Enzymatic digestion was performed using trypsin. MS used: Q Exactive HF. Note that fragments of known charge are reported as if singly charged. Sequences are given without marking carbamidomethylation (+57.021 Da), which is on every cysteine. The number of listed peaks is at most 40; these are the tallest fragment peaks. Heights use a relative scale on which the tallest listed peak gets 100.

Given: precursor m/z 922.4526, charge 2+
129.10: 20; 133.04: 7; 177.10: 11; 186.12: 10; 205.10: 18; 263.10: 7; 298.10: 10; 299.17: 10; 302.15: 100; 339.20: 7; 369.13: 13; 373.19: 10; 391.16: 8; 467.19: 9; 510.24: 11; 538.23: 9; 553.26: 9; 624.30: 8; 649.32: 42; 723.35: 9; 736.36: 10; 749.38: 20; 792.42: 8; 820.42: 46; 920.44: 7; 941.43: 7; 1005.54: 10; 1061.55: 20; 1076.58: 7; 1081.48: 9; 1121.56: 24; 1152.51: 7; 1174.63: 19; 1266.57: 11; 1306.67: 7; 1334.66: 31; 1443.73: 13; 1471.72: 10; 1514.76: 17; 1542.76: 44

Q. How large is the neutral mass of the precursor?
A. Computed: 1842.891 Da. Method: (m/z − 1.00728) × 2.

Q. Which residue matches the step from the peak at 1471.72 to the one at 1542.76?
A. It works out to 71.04, which fits alanine (A) (residue mass 71.04).

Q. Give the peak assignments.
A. {"C(cam) immonium": 133.04, "a2": 177.10, "internal GK": 186.12, "b2": 205.10, "internal FD": 263.10, "internal CH": 298.10, "y2": 302.15, "internal PVAA": 339.20, "internal CHA": 369.13, "y3": 373.19, "internal FDAG": 391.16, "b4": 467.19, "a5": 510.24, "b5": 538.23, "b7": 723.35, "b14++": 736.36, "b11": 1061.55, "y10": 1121.56, "b12": 1174.63, "y12": 1306.67, "b13": 1334.66, "a14": 1443.73, "b14": 1471.72, "a15": 1514.76, "b15": 1542.76}

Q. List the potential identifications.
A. GFFDAGKPVAAICHAPW
Reliability: confident, 99%

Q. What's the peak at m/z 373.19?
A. The signal at m/z 373.19 is annotated y3: the last 3 residues (APW), charge 1+.

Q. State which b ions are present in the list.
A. b2, b4, b5, b7, b11, b12, b13, b14 and b15.

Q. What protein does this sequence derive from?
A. Cysteine protease YraA (yraA1, A0ABY3YVX8), residues 94 to 110.